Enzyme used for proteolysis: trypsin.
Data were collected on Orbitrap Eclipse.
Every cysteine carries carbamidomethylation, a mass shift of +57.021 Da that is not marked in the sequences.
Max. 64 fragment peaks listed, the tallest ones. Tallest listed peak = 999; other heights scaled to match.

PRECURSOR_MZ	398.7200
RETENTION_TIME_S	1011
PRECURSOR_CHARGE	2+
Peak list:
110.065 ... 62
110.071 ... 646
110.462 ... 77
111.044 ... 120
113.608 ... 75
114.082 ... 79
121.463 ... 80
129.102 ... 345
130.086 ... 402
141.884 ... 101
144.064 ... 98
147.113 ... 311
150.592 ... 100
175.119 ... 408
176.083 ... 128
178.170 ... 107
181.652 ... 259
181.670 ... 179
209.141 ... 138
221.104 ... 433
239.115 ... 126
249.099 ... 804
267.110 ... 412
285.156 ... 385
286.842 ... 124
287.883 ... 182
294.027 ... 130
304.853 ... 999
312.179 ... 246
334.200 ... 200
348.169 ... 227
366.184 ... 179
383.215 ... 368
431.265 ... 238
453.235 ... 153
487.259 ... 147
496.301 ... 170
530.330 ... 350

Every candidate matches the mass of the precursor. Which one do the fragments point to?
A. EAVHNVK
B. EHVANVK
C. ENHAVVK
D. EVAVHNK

It is B, EHVANVK.

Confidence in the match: probable, 95%
Explained peaks:
- 110.071: immonium H
- 129.102: y1-H2O
- 130.086: y1-NH3
- 147.113: y1
- 239.115: a2
- 249.099: b2-H2O
- 267.110: b2
- 285.156: VAN internal
- 334.200: y6++
- 348.169: b3-H2O
- 366.184: b3
- 431.265: y4
- 530.330: y5